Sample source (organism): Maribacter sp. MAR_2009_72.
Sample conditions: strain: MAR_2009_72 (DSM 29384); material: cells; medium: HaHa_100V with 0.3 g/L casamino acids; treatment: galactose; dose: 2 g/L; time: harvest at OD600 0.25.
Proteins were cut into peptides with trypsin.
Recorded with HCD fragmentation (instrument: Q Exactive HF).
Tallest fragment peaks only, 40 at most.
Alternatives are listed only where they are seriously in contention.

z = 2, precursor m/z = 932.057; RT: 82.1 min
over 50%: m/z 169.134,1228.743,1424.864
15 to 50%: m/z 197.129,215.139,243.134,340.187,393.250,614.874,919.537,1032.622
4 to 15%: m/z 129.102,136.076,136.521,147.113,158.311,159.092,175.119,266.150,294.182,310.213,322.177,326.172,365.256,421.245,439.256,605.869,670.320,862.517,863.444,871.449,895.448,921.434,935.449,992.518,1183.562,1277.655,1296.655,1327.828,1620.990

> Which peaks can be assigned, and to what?
1228.743 y11 | 1424.864 y13 | 169.134 internal PV-CO | 197.129 internal PV | 614.874 y11++ | 1032.622 y9 | 919.537 y8 | 393.250 internal PVPV | 243.134 b2 | 340.187 b3 | 215.139 a2 | 322.177 b3-H2O | 294.182 internal PVP | 439.256 b4 | 421.245 b4-H2O | 175.119 y1 | 310.213 internal LPV | 1620.990 y15 | 862.517 y7 | 605.869 y11-H2O++

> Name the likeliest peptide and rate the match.
ELPVPVPVLGTFINVLR
ID confidence: near certain